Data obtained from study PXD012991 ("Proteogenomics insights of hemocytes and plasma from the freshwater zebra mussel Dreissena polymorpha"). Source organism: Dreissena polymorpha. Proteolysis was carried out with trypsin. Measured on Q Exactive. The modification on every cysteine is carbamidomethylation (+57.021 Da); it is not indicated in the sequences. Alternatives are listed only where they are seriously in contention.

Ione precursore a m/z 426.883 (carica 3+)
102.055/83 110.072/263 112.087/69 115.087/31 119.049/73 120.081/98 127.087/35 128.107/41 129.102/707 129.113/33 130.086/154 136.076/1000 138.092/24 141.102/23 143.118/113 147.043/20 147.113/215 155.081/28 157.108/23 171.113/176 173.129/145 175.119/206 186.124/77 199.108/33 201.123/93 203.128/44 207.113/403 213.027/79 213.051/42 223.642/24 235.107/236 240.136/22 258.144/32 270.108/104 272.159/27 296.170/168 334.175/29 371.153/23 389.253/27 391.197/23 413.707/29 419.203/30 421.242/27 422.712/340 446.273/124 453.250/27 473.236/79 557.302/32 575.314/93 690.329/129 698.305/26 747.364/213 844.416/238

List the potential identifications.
{"YAVTPGDEGGGKK": "99%"}

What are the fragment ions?
102.055 (imm E) | 127.087 (int(PG-CO)) | 129.102 (y1-H2O) | 130.086 (y1-NH3) | 136.076 (imm Y) | 143.118 (int(AV-CO)) | 147.113 (y1) | 155.081 (int(PG)) | 171.113 (int(AV)) | 173.129 (int(VT-CO)) | 186.124 (int(GK)) | 199.108 (int(TP)) | 201.123 (int(VT)) | 207.113 (a2) | 223.642 (y5 2+) | 235.107 (b2) | 270.108 (int(PGD)) | 272.159 (int(AVT)) | 334.175 (b3) | 371.153 (int(TPGD)) | 389.253 (y4) | 413.707 (y9-H2O 2+) | 422.712 (y9 2+) | 446.273 (y5) | 473.236 (y10 2+) | 557.302 (y6-H2O) | 575.314 (y6) | 747.364 (y8) | 844.416 (y9)